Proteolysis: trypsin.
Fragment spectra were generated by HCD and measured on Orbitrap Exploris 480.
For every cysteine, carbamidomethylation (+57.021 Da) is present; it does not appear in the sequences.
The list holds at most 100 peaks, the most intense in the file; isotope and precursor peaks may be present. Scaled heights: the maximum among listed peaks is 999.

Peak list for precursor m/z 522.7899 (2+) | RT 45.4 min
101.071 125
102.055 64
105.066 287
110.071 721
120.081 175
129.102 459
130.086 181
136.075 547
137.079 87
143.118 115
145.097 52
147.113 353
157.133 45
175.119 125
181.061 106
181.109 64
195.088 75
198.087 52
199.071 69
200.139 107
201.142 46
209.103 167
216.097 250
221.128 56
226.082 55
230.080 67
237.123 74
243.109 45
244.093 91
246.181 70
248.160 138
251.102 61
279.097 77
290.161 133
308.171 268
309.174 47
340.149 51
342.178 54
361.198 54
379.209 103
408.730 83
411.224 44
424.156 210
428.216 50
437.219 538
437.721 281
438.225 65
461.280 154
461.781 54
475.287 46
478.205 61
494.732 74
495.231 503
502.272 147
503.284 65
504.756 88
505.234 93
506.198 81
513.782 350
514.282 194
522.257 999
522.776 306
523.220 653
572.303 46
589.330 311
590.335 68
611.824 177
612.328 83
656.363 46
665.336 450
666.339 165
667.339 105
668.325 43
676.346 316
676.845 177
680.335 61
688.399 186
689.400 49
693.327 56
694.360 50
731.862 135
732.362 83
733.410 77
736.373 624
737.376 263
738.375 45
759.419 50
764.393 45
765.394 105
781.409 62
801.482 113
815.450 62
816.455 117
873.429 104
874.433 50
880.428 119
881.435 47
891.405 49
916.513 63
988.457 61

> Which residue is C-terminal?
Lysine, symbol K.

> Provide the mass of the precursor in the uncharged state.
Applying (m/z − 1.00728) × 2 yields 1043.565 Da.

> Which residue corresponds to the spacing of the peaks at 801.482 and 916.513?
Delta = 115.031; match: aspartate (D) (residue mass 115.027).

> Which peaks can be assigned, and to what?
y(1) 147.113, y(2) 248.160, y(4) 475.287, y(5) 589.330, y(6) 688.399, y(7) 801.482, y(8) 916.513, b(2) 244.093, y(1)-H2O 129.102, y(1)-NH3 130.086, y(5)-NH3 572.303, b(2)-H2O 226.082, b(3)-NH3 340.149, b(6)-H2O 680.335, a(1) 101.071, a(2) 216.097, precursor-H2O++ 513.782, int(VNQ) 342.178, precursor-H2O++ 13C 514.282, y(5) 13C 590.335, y(6) 13C 689.400

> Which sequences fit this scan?
QDLVNQVTK
Reliability: confident

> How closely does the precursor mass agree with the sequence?
Theory gives m/z 522.7878; the error is then +3.9 ppm.

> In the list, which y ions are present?
y1, y2, y4, y5, y6, y7 and y8.

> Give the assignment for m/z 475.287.
Identity of m/z 475.287: y(4) - the last 4 residues (QVTK), charge 1+.

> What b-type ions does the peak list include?
b2.